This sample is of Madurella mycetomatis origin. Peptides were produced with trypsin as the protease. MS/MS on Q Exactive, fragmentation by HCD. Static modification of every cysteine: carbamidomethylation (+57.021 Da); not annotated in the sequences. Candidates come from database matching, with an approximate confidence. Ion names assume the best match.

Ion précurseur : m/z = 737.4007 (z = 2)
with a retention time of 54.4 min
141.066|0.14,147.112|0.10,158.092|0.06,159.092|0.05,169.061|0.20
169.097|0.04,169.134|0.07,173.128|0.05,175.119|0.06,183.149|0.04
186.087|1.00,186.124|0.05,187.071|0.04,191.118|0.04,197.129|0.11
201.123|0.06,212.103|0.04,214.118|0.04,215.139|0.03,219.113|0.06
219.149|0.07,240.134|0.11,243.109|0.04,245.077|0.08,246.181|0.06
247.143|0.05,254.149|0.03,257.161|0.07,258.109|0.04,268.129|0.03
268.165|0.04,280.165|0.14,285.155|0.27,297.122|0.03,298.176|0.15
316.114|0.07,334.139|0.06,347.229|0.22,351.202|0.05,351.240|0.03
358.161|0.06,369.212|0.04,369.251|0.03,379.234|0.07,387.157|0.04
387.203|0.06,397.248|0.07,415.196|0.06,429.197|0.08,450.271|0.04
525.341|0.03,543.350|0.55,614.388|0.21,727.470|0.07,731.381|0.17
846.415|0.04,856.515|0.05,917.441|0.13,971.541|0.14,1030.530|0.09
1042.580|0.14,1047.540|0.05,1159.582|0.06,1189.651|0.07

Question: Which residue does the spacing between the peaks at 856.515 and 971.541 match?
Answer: Gap 115.026: aspartate (D), residue mass 115.027.

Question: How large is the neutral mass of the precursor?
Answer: Taking the proton mass 1.00728 off the m/z and then multiplying by 2 gives 1472.787 Da.

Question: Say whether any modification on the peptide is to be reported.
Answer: No, nothing to report.

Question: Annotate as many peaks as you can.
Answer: y1 +K = 147.11 | y2 +V = 246.18 | y3 +T = 347.23 | y5 +PV = 543.35 | y6 +A = 614.39 | y7 +I = 727.47 | y8 +E = 856.52 | y9 +D = 971.54 | y10 +A = 1042.58 | y11 +F = 1189.65 | b2 +AN = 186.09 | b3 +V = 285.16 | y5-H2O = 525.34 | b2-NH3 = 169.06 | b3-NH3 = 268.13 | b4-NH3 = 415.20 | a2 = 158.09 | a3 = 257.16 | internal AP = 169.10 | internal PV-CO = 169.13 | internal VT-CO = 173.13 | internal NV-CO = 186.12 | internal AD = 187.07 | internal FA-CO = 191.12 | internal PV = 197.13 | internal VT = 201.12 | internal NV = 214.12 | internal FA = 219.11 | internal VF-CO = 219.15 | internal DE = 245.08 | internal VF = 247.14 | internal APV = 268.17 | internal PVT-H2O = 280.17 | internal PVT = 298.18 | internal ADE = 316.11 | internal FAD = 334.14 | internal DEI = 358.16 | internal APVT = 369.21 | internal ADEI = 429.20

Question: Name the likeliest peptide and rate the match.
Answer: ANVFADEIAPVTVK
Confidence: 99%
Alternatives: -

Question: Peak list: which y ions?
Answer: y1, y2, y3, y5, y6, y7, y8, y9, y10 and y11.

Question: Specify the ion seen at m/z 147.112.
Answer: m/z 147.112 corresponds to y1, i.e. the last residue (K), charge 1+.

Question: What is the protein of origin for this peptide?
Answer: acetyl-CoA C-acetyltransferase (MMYC01_200126, A0A150ASQ6), residues 224 to 237.